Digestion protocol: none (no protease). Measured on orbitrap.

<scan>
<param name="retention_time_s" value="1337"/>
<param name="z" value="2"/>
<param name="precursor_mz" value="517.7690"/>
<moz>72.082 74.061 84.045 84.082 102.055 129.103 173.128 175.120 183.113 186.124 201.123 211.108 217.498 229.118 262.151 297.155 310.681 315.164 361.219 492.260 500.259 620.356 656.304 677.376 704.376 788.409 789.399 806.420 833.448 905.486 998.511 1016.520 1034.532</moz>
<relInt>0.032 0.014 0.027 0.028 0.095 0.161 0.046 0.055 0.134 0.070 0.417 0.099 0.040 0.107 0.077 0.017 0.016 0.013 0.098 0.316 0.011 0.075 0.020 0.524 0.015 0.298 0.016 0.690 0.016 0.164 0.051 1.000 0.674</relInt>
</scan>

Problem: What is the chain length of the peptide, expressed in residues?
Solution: Its length is 9 residues.

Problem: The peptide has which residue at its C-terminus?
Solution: Arginine [R].

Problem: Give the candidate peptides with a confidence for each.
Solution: EVEGKMVSR [high, 99%]

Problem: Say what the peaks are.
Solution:
72.082  V immonium
84.045  E-H2O immonium
84.082  K-NH3 immonium
102.055  a1
175.120  y1
186.124  GK internal
201.123  a2
211.108  b2-H2O
229.118  b2
262.151  y2
297.155  EGK-H2O internal
310.681  y5++
315.164  EGK internal
361.219  y3
492.260  y4
620.356  y5
656.304  b6-H2O
677.376  y6
788.409  y7-H2O
789.399  y7-NH3
806.420  y7
905.486  y8
1034.532  prec

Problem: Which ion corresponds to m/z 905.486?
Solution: The ion y8 gives the peak at m/z 905.486; it corresponds to the last 8 residues (VEGKMVSR), charge 1+.

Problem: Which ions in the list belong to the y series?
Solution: y1, y2, y3, y4, y5, y6, y7 and y8.

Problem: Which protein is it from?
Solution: Translationally-controlled tumor protein (TPT1, P13693), residues 30 to 38.